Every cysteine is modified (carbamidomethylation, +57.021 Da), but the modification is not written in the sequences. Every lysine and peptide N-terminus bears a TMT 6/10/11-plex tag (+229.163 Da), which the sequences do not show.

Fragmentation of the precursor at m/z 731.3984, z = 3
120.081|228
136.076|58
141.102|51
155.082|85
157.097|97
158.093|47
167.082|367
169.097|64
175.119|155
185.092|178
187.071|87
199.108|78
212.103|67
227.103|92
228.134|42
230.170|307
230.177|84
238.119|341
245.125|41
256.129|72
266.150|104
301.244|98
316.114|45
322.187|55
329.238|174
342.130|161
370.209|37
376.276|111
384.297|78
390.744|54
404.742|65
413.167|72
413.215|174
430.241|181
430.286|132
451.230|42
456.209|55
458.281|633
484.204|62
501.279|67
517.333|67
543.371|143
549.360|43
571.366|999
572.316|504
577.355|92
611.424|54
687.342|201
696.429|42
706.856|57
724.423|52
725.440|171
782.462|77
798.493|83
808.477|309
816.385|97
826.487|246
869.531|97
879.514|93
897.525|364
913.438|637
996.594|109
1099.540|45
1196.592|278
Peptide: VELPGTAVPSVPEDAAPASR (prob. 99%)
Formula: C93[13C]4H159N24[15N]O32 | Precursor error: +2.1 ppm | Matched intensity: 84% | Cleavages seen: 15 of 19 | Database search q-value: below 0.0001 | Protein match: Solute carrier family 12 member 2 (SLC12A2, P55011) | Position in protein: 32-51 | Protein's organism: Homo sapiens | Precursor neutral mass: 2191.173 Da | Order taken from the database: P4-G5, S10-V11, P17-S19
Matched peaks: 141.102 internal AP-CO, 155.082 internal PG, 157.097 internal PS-CO, 158.093 y1-NH3, 167.082 internal PS-H2O, 169.097 internal AP, 175.119 y1, 185.092 internal PS, 187.071 internal DA, 199.108 internal PE-CO, 227.103 internal PE, 230.170 whole tag, 238.119 internal PGT-H2O, 245.125 y2-NH3, 256.129 internal PGT, 301.244 a1, 316.114 internal EDA, 329.238 b1, 342.130 internal PED, 413.167 internal PEDA, 413.215 y4-NH3, 430.241 y4, 430.286 a2, 458.281 b2, 484.204 internal PEDAA, 501.279 y5, 543.371 a3, 571.366 b3, 572.316 y6, 687.342 y7, 725.440 b5, 798.493 a6, 808.477 b6-H2O, 816.385 y8, 826.487 b6, 869.531 a7, 879.514 b7-H2O, 897.525 b7, 913.438 y9, 996.594 b8, 1099.540 y11, 1196.592 y12

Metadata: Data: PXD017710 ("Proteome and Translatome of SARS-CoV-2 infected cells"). Organism(s): Homo sapiens. Sample details: run type: fraction series; material: cells; fraction: 3. Proteins were cut into peptides with trypsin. Spectra were recorded on Q Exactive HF using HCD fragmentation.